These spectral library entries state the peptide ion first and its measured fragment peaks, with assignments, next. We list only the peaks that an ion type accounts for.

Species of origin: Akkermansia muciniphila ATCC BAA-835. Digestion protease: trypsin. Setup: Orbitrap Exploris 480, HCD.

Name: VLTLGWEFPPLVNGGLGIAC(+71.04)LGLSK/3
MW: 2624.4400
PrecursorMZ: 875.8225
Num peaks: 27
120.0809 17 immonium F
129.1022 34 y1-H2O
185.1642 11 a2
197.1284 13 int LT-H2O
213.1599 12 b2
215.1396 23 int LT
229.0928 15 int NGG
234.1447 17 y2
296.1981 10 b3-H2O
314.2086 15 b3
404.2506 26 y4
407.2665 13 int PPLV
517.3343 15 y5
521.3077 12 int PPLVN
691.3811 34 y6
762.4182 78 y7
799.4332 15 b7
831.4763 15 y17-H2O²⁺
840.4800 40 y17²⁺
928.4896 23 b8-H2O
932.5233 100 y9
946.5051 41 b8
1045.5996 11 y10
1102.6274 14 y11
1159.6541 19 y12
1253.6998 16 b11
1273.6953 25 y13
Estimated probability: 90%

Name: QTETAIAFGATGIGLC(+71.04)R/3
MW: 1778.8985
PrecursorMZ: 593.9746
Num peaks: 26
102.0548 8 immonium E
120.0807 74 immonium F
175.1192 11 y1
205.0968 7 int FG
212.1030 8 b2-H2O
276.1344 9 int AFG
349.1666 10 y2
462.2498 13 y3
513.2303 15 b5-H2O
514.2125 8 b5-NH3
519.2703 100 y4
524.2752 8 y10-H2O²⁺
531.2388 11 b5
626.3133 15 b6-H2O
627.3011 9 b6-NH3
632.3530 29 y5
644.3195 22 b6
689.3759 82 y6
697.3522 23 b7-H2O
715.3621 25 b7
790.4233 45 y7
861.4595 13 y8
900.4711 18 y9-H2O
918.4824 34 y9
1047.5494 9 y10-H2O
1065.5557 7 y10
Estimated probability: 90%

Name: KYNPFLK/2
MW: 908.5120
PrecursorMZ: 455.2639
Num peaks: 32
101.1072 7 a1
120.0807 24 immonium F
129.1021 97 y1-H2O
130.0861 33 y1-NH3
136.0755 7 immonium Y
147.1126 50 y1
217.1331 6 int PF-CO
245.1282 14 int PF
260.1967 23 y2
274.1550 5 b2-H2O
275.1378 5 b2-NH3
278.1129 7 int YN
358.2119 15 int PFL
359.1706 15 int NPF
389.1815 20 b3-NH3
406.2078 15 b3
407.2671 7 y3
446.7498 57 prec-NH3²⁺
472.2562 9 int NPFL
486.2343 7 b4-NH3
503.2605 13 b4
504.3183 65 y4
522.2342 9 int YNPF
601.3387 7 y5-NH3
618.3659 45 y5
622.3325 5 a5
633.3038 15 b5-NH3
650.3295 21 b5
735.4173 10 a6
746.3864 8 b6-NH3
763.4117 18 b6
781.4237 100 y6
Estimated probability: 99%

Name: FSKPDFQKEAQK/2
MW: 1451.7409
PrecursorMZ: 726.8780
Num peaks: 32
120.0807 8 immonium F
129.1021 100 y1-H2O
147.1125 6 y1
198.1236 5 int SK-H2O
207.1127 5 a2
216.1341 27 int SK
235.1078 4 b2
257.1602 3 y2-H2O
258.1447 4 y2-NH3
275.1714 3 y2
345.1916 4 b3-H2O
346.2081 7 y3
363.2024 7 b3
475.2506 6 y4
488.2132 6 int PDFQ
545.7791 16 y9²⁺
575.2830 4 b5
601.3163 5 y10-NH3²⁺
603.3468 5 y5
609.8270 20 y10²⁺
616.3075 5 int PDFQK
653.3425 6 y11²⁺
717.8707 7 prec-H2O²⁺
718.3702 11 prec-NH3²⁺
731.4093 3 y6
745.3501 5 int PDFQKE
878.4752 9 y7
993.5005 5 y8
1072.5428 5 y9-H2O
1073.5338 8 y9-NH3
1090.5518 86 y9
1178.5857 4 b10
Estimated probability: 99%